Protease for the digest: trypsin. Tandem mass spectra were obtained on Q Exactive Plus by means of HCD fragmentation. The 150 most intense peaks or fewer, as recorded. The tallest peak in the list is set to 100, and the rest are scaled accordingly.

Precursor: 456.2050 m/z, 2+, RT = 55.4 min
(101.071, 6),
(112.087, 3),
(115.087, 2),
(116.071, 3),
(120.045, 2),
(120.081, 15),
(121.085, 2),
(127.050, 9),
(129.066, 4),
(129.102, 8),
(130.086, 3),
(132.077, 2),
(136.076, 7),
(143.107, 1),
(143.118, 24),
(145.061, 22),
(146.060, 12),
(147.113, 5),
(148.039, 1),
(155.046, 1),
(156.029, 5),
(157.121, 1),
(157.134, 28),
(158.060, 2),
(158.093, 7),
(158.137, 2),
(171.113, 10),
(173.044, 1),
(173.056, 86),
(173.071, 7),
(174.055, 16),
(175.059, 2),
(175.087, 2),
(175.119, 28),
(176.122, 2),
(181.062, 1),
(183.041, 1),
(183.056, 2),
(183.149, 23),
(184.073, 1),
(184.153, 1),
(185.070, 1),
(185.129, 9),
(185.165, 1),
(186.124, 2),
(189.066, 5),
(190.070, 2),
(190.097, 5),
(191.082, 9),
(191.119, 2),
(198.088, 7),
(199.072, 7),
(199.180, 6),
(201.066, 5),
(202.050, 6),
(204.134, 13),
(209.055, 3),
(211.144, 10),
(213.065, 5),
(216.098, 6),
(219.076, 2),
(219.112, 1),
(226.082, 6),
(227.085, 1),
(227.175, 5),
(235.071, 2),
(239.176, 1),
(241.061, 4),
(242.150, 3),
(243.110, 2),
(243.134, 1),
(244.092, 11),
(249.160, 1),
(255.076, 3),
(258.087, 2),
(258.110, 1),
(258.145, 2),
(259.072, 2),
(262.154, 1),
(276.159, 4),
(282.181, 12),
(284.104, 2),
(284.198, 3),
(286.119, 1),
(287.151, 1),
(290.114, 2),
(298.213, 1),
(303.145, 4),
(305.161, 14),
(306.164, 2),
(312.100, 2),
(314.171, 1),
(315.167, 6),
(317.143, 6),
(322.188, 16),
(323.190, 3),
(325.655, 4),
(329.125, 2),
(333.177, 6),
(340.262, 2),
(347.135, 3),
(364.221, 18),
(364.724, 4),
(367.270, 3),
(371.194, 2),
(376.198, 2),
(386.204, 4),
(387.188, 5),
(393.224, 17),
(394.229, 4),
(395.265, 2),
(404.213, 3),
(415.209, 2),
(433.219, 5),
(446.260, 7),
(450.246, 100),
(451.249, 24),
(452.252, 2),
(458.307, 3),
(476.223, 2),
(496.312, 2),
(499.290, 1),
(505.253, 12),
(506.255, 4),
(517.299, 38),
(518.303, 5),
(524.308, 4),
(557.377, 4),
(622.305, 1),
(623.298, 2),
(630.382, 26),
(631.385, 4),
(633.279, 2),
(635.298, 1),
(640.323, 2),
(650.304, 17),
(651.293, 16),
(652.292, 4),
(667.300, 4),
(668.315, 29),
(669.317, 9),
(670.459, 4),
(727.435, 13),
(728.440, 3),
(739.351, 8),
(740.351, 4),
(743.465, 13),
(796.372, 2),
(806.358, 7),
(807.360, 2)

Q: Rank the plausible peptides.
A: DGAW[+31.9898]GAFR - 0.90

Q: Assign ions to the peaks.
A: 101.071 int(GA-CO) | 112.087 immonium R-NH3 | 120.081 immonium F | 121.085 immonium F isotope | 129.066 int(GA) | 145.061 a_2 | 155.046 b_2-H2O | 158.093 y_1-NH3 | 173.056 b_2 | 175.119 y_1 | 176.122 y_1 isotope | 191.119 int(AF-CO) | 216.098 a_3 | 219.112 int(AF) | 226.082 b_3-H2O | 227.085 b_3-H2O isotope | 244.092 b_3 | 290.114 int(AW[+31.9898]) | 305.161 y_2-NH3 | 306.164 y_2-NH3 isotope | 322.188 y_2 | 323.190 y_2 isotope | 347.135 int(GAW[+31.9898]) | 376.198 y_3-NH3 | 393.224 y_3 | 394.229 y_3 isotope | 433.219 y_4-NH3 | 450.246 y_4 | 451.249 y_4 isotope | 452.252 y_4 2nd isotope | 651.293 y_5-NH3 | 652.292 y_5-NH3 isotope | 668.315 y_5 | 669.317 y_5 isotope | 739.351 y_6 | 740.351 y_6 isotope | 796.372 y_7

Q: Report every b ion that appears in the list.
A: b2 and b3.

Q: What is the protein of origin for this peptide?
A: Fatty acid synthase (FASN, P49327), residues 1508 to 1515.